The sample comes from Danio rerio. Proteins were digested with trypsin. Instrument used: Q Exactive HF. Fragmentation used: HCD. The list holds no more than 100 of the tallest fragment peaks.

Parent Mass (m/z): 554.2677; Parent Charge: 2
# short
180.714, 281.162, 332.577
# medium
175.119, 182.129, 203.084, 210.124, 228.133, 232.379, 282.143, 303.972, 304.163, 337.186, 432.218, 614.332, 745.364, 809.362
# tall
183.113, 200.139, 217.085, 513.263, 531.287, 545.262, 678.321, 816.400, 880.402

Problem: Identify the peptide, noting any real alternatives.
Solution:
#1 QVAMM[+15.9949]VQER: 99%

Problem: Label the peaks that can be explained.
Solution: 175.12: y1 | 304.16: y2 | 432.22: y3 | 531.29: y4 | 678.32: y5 | 809.36: y6 | 880.40: y7 | 228.13: b2 | 745.36: y6-CH4SO | 816.40: y7-CH4SO | 210.12: b2-H2O | 281.16: b3-H2O | 282.14: b3-NH3 | 200.14: a2 | 545.26: prec-H2O^2 | 203.08: int AM

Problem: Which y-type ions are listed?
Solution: y1, y2, y3, y4, y5, y6 and y7.

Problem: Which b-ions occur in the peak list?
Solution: b2.